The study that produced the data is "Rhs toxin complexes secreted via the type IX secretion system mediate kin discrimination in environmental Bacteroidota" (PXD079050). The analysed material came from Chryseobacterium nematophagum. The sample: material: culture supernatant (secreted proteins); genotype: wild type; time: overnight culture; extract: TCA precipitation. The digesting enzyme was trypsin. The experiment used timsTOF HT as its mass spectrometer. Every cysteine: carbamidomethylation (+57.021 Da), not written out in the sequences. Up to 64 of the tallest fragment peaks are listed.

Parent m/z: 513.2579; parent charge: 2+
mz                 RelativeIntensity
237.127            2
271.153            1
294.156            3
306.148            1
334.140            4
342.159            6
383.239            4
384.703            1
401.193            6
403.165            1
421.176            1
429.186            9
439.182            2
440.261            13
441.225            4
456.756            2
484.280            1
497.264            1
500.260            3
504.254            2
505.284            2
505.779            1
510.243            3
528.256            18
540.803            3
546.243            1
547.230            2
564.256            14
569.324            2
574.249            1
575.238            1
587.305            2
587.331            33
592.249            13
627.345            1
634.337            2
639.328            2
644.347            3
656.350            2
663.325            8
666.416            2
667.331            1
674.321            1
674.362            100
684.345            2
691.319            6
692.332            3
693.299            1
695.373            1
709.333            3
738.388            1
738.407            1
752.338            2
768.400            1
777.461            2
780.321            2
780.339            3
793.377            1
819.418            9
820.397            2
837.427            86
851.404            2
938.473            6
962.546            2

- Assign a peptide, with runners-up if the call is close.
  1) STYSFGHVK, almost certain

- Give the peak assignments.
  y6 = 674.362, y7 = 837.427, y5 = 587.331, y4 = 440.261, int(SFGH) = 429.186, y7-H2O = 819.418, y8 = 938.473, int(FGH) = 342.159, int(FGHV) = 441.225, y3 = 383.239, b3-H2O = 334.140, b7 = 780.339, int(GHV) = 294.156, a7 = 752.338, y6-H2O = 656.350, precursor-H2O^2+ = 504.254, b4 = 439.182, y7-NH3 = 820.397, b4-H2O = 421.176

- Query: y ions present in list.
  y3, y4, y5, y6, y7 and y8.

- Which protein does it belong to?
  Uncharacterized protein (D1632_13190, A0A3M7L745), residues 76 to 84 (shared; other genes: 1).

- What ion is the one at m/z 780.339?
  The peak at m/z 780.339 belongs to b7, i.e. the first 7 residues (STYSFGH), charge 1+.